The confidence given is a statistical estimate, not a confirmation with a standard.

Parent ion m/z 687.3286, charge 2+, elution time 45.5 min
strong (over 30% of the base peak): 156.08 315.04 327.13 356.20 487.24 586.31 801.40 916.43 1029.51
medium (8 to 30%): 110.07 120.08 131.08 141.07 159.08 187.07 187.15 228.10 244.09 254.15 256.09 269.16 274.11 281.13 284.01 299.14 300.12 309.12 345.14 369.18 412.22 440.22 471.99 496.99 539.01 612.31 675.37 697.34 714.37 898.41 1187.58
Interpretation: ADGTLDSQVMSLH
Assignment confidence: 99%
Alternatives: none
Explained intensity: 71%; From protein: L-dopachrome tautomerase (DCT, P40126); Species: Homo sapiens; Order not shown by the fragments: A1-D2
Fragment ions:
- 156.08: y1
- 269.16: y2
- 356.20: y3
- 487.24: y4
- 586.31: y5
- 714.37: y6
- 801.40: y7
- 916.43: y8
- 1029.51: y9
- 1187.58: y11
- 187.07: b2
- 244.09: b3
- 345.14: b4
- 697.34: y6-NH3
- 898.41: y8-H2O
- 327.13: b4-H2O
- 440.22: b5-H2O
- 159.08: a2
- 256.09: internal DGT-H2O
- 274.11: internal DGT
- 110.07: imm(H)

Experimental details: Species: Homo sapiens. MS2 fragmentation method: HCD.